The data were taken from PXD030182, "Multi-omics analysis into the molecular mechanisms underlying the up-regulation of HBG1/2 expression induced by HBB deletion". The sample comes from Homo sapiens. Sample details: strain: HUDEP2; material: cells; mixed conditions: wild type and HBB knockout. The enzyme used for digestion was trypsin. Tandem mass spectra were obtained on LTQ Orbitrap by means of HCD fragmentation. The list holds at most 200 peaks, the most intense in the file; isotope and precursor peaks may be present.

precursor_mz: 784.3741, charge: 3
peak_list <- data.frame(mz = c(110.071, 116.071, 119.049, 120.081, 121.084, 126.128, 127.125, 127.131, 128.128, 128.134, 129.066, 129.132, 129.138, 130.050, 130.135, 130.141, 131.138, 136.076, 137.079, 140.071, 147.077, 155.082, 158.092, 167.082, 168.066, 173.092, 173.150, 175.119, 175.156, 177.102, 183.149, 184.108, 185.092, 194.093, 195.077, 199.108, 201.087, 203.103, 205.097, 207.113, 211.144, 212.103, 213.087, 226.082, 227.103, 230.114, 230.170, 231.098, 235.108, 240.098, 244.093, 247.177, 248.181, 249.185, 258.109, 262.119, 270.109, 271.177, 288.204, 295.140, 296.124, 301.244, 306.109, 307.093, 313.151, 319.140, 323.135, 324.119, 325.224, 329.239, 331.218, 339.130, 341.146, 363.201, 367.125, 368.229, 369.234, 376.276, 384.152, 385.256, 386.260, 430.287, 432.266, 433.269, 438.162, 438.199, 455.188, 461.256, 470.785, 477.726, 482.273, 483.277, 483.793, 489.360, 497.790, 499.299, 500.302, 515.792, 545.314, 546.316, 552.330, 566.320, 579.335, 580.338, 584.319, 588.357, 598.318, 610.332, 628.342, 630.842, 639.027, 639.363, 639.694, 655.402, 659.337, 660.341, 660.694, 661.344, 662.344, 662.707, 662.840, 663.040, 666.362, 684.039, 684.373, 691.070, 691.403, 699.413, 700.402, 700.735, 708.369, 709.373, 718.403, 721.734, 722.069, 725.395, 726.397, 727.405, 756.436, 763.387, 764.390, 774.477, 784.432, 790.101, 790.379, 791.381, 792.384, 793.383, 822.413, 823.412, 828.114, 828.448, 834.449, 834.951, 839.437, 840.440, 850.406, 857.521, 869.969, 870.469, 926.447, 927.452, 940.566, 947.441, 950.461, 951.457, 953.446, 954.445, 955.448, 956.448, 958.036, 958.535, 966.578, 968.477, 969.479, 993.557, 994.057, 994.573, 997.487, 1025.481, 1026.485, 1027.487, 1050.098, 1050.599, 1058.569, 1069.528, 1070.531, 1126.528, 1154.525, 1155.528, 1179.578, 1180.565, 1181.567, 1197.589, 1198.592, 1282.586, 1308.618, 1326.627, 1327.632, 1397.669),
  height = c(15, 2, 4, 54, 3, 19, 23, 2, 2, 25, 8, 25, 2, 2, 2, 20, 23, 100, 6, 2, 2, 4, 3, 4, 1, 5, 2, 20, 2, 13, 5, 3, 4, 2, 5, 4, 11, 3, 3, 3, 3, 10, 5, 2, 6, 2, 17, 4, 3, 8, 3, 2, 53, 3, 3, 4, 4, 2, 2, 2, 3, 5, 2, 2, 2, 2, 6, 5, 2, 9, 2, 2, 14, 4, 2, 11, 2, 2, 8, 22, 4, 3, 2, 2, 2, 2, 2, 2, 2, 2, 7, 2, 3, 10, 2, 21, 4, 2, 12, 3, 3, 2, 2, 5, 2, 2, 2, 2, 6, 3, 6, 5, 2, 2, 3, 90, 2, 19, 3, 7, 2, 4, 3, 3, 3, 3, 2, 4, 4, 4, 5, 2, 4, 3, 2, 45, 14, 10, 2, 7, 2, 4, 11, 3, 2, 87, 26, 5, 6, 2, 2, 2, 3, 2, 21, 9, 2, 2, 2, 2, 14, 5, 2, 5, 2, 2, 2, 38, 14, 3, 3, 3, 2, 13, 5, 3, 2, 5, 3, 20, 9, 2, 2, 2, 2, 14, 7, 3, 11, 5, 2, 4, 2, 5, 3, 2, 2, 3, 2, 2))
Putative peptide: [+229.1629]-VTDDMYAEQTENPENPLR
ID confidence: very high
Chemical formula: C96[13C]4H156N25[15N]O37S | Calculated monoisotopic mass: 2350.0950 Da | Precursor mass error: +2.3 ppm | Matched intensity: 72% | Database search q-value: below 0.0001 | Species: Homo sapiens | Neutral mass: 2350.100 Da
Explained peaks: 175.119 -> y1, 288.204 -> y2, 385.256 -> y3, 499.299 -> y4, 628.342 -> y5, 725.395 -> y6, 363.201 -> y6^2, 839.437 -> y7, 968.477 -> y8, 1069.528 -> y9, 1197.589 -> y10, 1326.627 -> y11, 1397.669 -> y12, 329.239 -> b1, 430.287 -> b2, 545.314 -> b3, 660.341 -> b4, 791.381 -> b5, 954.445 -> b6, 1025.481 -> b7, 1154.525 -> b8, 1282.586 -> b9, 158.092 -> y1-NH3, 271.177 -> y2-NH3, 368.229 -> y3-NH3, 482.273 -> y4-NH3, 610.332 -> y5-H2O, 708.369 -> y6-NH3, 822.413 -> y7-NH3, 950.461 -> y8-H2O, 1179.578 -> y10-H2O, 1180.565 -> y10-NH3, 1308.618 -> y11-H2O, 301.244 -> a1, 763.387 -> a5, 926.447 -> a6, 997.487 -> a7, 1126.528 -> a8, 173.092 -> int(AE-CO), 183.149 -> int(PL-CO), 184.108 -> int(NP-CO), 199.108 -> int(PE-CO), 201.087 -> int(AE), 203.103 -> int(TE-CO), 207.113 -> int(YA-CO), 211.144 -> int(PL), 212.103 -> int(NP), 213.087 -> int(TE-H2O), 226.082 -> int(EN-H2O), 227.103 -> int(PE), 230.114 -> int(QT), 231.098 -> int(TE), 235.108 -> int(YA), 240.098 -> int(EQ-H2O), 244.093 -> int(EN), 258.109 -> int(EQ), 323.135 -> int(ENP-H2O), 341.146 -> int(ENP), 438.199 -> int(PENP), 455.188 -> int(NPEN), 136.076 -> Y immonium, 230.170 -> cleaved tag, 126.128 -> tag reporter, 127.125 -> tag reporter, 127.131 -> tag reporter, 128.128 -> tag reporter, 128.134 -> tag reporter, 129.132 -> tag reporter, 129.138 -> tag reporter, 130.135 -> tag reporter, 130.141 -> tag reporter, 131.138 -> tag reporter, 137.079 -> Y immonium iso1, 369.234 -> y3-NH3 iso1, 386.260 -> y3 iso1, 483.277 -> y4-NH3 iso1, 500.302 -> y4 iso1, 546.316 -> b3 iso1, 661.344 -> b4 iso1, 662.344 -> b4 iso2, 709.373 -> y6-NH3 iso1, 726.397 -> y6 iso1, 727.405 -> y6 iso2, 764.390 -> a5 iso1, 792.384 -> b5 iso1, 793.383 -> b5 iso2, 823.412 -> y7-NH3 iso1, 840.440 -> y7 iso1, 927.452 -> a6 iso1, 951.457 -> y8-H2O iso1, 955.448 -> b6 iso1, 956.448 -> b6 iso2, 969.479 -> y8 iso1, 1026.485 -> b7 iso1, 1027.487 -> b7 iso2, 1070.531 -> y9 iso1, 1155.528 -> b8 iso1, 1181.567 -> y10-NH3 iso1, 1198.592 -> y10 iso1, 1327.632 -> y11 iso1